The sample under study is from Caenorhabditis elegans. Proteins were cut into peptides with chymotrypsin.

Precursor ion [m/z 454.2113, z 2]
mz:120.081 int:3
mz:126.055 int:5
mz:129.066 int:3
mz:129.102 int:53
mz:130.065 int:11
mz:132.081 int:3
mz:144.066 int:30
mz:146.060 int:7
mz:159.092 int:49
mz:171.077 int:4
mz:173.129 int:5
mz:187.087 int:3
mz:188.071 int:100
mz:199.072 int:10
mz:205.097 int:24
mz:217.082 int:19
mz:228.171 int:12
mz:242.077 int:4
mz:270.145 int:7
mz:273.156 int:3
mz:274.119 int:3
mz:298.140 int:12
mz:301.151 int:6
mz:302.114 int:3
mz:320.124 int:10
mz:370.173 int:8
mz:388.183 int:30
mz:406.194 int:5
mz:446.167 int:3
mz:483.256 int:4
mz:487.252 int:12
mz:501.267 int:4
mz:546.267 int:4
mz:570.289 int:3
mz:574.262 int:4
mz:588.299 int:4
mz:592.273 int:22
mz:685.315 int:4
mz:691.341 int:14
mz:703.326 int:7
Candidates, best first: {"DTVKGSDW": 0.99}
Elemental formula: C39H58N10O15
Precursor error: -0.3 ppm
Precursor neutral mass: 906.408 Da
Annotated peaks:
- y_1, 205.097
- y_2, 320.124
- y_5, 592.273
- y_6, 691.341
- b_2, 217.082
- b_5, 501.267
- b_6, 588.299
- b_7, 703.326
- y_1-H2O, 187.087
- y_2-H2O, 302.114
- y_4-H2O, 446.167
- y_5-H2O, 574.262
- y_7-NH3++, 388.183
- b_2-H2O, 199.072
- b_3-H2O, 298.140
- b_5-H2O, 483.256
- b_6-H2O, 570.289
- b_7-H2O, 685.315
- VK internal, 228.171
- KGS internal, 273.156
- imm. W, 159.092